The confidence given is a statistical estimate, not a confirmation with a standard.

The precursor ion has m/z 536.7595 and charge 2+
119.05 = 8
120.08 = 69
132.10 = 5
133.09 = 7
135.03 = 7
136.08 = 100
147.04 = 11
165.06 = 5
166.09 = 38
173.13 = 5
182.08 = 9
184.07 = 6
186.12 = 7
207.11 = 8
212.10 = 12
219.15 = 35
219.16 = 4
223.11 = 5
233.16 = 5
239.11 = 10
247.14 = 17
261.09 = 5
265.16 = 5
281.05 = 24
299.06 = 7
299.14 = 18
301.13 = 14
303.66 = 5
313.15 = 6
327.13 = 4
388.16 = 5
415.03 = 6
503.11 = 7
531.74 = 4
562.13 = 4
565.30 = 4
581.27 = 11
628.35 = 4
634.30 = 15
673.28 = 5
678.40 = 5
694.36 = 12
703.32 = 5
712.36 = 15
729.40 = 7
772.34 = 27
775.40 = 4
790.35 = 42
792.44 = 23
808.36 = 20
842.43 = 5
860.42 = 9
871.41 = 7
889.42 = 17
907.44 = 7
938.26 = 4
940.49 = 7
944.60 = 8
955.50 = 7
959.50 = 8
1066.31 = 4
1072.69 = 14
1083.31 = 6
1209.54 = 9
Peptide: YHSFVSSVF (prob. 99%)
Calculated mass: 1071.5025 Da | Error: +1.8 ppm | Intensity explained: 44% | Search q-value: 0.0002 | Protein match: Protein-L-histidine N-pros-methyltransferase (METTL9, Q9H1A3) | Organism: Homo sapiens | Precursor neutral mass: 1071.504 Da | Order not fixed by the main ion series: Y1-H2, F4-V5
Annotation: 166.09 [y1] | 265.16 [y2] | 301.13 [b2] | 388.16 [b3] | 634.30 [b5] | 808.36 [b7] | 907.44 [b8] | 247.14 [y2-18] | 703.32 [b6-18] | 790.35 [b7-18] | 889.42 [b8-18] | 120.08 [F immonium] | 136.08 [Y immonium]

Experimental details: Sample origin: Homo sapiens. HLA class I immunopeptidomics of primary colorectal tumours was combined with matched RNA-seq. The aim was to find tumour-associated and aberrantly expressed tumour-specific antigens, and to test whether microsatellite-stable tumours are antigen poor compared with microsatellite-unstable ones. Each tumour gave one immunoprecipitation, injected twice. Experimental condition: material: primary tumor tissue (colon); clinical group: colorectal adenocarcinoma; extract: HLA class I peptides (W6/32 immunoprecipitation). Prep note: protease digestion skipped. Tandem mass spectra were obtained on Orbitrap Ascend.